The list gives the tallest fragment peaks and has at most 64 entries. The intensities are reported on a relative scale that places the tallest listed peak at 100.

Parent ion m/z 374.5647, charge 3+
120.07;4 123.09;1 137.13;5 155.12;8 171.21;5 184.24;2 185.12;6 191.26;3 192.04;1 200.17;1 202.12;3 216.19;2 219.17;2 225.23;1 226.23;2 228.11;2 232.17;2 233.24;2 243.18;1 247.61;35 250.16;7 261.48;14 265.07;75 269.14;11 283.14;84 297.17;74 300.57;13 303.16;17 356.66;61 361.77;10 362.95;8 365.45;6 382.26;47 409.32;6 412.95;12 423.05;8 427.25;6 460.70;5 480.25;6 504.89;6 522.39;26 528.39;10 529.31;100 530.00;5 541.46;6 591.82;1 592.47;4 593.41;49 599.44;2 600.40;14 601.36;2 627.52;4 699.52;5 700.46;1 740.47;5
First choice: IR[Label:13C(6)15N(4)]ELAFLNK[Label:13C(6)15N(2)] - high, 99%
Precursor error: -0.1 ppm; Bonds covered: 7 of 8; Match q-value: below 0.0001; Precursor neutral mass: 1120.672 Da; Stretches of unproven order: R2-E3
Explained peaks: 155.12 y1 | 269.14 y2 | 382.26 y3 | 529.31 y4 | 265.07 y4 2+ | 600.40 y5 | 300.57 y5 2+ | 504.89 y8 2+ | 409.32 b3 | 522.39 b4 | 261.48 b4 2+ | 593.41 b5 | 297.17 b5 2+ | 740.47 b6 | 427.25 b7 2+ | 137.13 y1-H2O | 412.95 y7-H2O 2+ | 361.77 b6-H2O 2+ | 120.07 imm. F | 601.36 y5 iso1

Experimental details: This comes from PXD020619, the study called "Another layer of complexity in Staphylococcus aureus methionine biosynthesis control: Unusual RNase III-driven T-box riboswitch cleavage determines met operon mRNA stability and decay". Organism(s): Staphylococcus aureus subsp. aureus str. Newman. Proteolysis was carried out with trypsin. The fragment scans are low resolution (about ±0.5 m/z).